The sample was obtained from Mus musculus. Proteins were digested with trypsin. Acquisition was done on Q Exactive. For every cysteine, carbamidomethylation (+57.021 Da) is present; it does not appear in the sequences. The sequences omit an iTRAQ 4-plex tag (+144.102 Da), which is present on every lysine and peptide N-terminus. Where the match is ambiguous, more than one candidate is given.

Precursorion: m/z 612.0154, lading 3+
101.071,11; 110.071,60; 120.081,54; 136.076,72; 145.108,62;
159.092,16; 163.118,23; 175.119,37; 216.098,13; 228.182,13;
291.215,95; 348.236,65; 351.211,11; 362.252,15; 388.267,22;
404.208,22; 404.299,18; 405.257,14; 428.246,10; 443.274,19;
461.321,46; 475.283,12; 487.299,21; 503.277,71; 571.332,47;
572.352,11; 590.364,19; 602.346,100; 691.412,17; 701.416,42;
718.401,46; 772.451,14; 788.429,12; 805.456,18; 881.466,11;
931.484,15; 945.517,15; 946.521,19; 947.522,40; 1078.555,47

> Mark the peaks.
291.215 -> y1 +K; 348.236 -> y2 +G; 461.321 -> y3 +I; 590.364 -> y4 +E; 691.412 -> y5 +T; 805.456 -> y6 +N; 404.208 -> b3 +AMG; 503.277 -> b4 +V; 602.346 -> b5 +V; 701.416 -> b6 +V; 772.451 -> b7 +A; 572.352 -> y4-H2O; 788.429 -> y6-NH3; 475.283 -> a4; 216.098 -> internal-NT; 145.108 -> whole tag

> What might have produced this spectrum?
AMGVVVATGVNTEIGK
ID confidence: firm
Lower-ranked matches: none found

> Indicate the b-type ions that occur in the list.
b3, b4, b5, b6 and b7.

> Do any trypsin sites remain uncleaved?
There are none.